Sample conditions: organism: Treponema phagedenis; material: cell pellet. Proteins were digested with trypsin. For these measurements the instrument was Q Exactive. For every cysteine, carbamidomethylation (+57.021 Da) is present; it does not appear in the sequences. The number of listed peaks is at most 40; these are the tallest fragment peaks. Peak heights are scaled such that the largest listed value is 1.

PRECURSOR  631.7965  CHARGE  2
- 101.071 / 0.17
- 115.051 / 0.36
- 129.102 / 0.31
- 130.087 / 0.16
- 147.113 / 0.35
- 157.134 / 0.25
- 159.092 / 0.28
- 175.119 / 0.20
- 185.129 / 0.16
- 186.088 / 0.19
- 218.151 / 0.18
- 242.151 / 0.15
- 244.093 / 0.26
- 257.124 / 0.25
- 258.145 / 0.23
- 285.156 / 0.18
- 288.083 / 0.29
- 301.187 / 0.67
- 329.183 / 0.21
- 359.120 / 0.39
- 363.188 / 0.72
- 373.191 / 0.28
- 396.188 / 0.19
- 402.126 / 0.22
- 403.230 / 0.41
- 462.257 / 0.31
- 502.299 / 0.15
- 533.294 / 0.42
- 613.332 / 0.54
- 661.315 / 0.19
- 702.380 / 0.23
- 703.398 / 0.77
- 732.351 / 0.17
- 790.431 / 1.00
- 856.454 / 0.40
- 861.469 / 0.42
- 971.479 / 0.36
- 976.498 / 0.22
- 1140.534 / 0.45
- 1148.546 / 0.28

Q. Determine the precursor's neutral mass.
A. M = (m/z − 1.00728) × 2 = 1261.578 Da.

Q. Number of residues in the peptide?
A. The peptide is 13 residues long.

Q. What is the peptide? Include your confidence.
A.
1. [Carbamyl]-AGDDASGLAVSEK | highly likely, 85%

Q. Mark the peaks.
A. {"115.051": "b(1)", "129.102": "y(1)-H2O", "130.087": "y(1)-NH3", "147.113": "y(1)", "157.134": "internal LA-CO", "185.129": "internal LA", "242.151": "internal GLA", "258.145": "y(2)-H2O", "288.083": "internal GDD", "329.183": "internal ASGL", "359.120": "internal GDDA", "363.188": "y(3)", "402.126": "b(4)", "462.257": "y(4)", "533.294": "y(5)", "703.398": "y(7)", "790.431": "y(8)", "861.469": "y(9)", "976.498": "y(10)", "1148.546": "y(12)"}